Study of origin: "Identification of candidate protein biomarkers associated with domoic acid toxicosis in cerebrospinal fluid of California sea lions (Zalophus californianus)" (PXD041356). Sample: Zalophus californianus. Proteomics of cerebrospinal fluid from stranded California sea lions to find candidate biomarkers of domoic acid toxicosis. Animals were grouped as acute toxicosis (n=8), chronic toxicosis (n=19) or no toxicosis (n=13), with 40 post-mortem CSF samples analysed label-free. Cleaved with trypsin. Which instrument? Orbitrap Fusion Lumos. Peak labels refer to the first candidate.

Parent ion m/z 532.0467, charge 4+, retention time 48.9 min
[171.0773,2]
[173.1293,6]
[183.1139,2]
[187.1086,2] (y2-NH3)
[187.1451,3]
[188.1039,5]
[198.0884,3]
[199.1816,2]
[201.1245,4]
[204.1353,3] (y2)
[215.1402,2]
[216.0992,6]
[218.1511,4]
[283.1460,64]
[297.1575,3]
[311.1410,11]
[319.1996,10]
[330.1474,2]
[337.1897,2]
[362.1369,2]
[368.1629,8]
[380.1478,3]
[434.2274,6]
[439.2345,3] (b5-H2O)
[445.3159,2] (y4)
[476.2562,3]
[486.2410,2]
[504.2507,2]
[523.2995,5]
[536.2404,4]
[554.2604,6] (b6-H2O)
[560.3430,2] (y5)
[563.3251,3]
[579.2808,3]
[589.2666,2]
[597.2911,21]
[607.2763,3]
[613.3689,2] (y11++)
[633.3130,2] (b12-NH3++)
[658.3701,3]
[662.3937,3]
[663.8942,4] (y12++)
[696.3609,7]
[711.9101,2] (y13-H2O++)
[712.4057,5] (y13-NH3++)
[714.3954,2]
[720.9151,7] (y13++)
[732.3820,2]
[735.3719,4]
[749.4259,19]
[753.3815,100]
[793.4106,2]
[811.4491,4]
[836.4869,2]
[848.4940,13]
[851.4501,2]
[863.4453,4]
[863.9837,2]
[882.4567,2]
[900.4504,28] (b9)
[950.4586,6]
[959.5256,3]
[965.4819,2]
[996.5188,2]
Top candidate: QATVGDINTERPGLLDLKGK
Confidence: 90%
Other contenders: none in contention
Modifications: none; Theoretical neutral mass: 2124.1539 Da; Mass error: +1.8 ppm; Matched intensity: 15%; Backbone bonds with an ion: 6 of 19; Protein match: Acyl-CoA-binding protein (DBI, A0A6P9F645); Location: 34-53; Residues whose order the peaks leave open: Q1-I7, E10-L15, L17-K18, G19-K20